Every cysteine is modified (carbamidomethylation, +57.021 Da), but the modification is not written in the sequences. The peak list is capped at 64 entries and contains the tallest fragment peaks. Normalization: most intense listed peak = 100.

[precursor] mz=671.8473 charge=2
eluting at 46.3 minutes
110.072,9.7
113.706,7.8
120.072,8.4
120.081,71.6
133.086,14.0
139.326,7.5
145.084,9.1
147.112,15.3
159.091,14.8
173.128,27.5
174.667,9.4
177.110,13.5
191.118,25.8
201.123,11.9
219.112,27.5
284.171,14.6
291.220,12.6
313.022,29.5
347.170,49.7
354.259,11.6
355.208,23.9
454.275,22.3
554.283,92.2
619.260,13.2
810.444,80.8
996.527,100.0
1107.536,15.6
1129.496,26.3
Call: FAQWDQLVAHK
Estimated confidence: almost certain
Taxon: Homo sapiens; Precursor neutral mass: 1341.680 Da; Order not shown by the fragments: F1-A2, D5-L7
Matched peaks:
| m/z | ion |
|---|---|
| 110.07 | Imm-H |
| 120.08 | Imm-F |
| 147.11 | y1 |
| 159.09 | Imm-W |
| 191.12 | a2 |
| 219.11 | b2 |
| 284.17 | y2 |
| 347.17 | b3 |
| 355.21 | y3 |
| 454.28 | y4 |
| 554.28 | y9-NH3(2+) |
| 810.44 | y7 |
| 996.53 | y8 |

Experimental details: The sample was sourced from Homo sapiens. The experiment used HCD for fragmentation.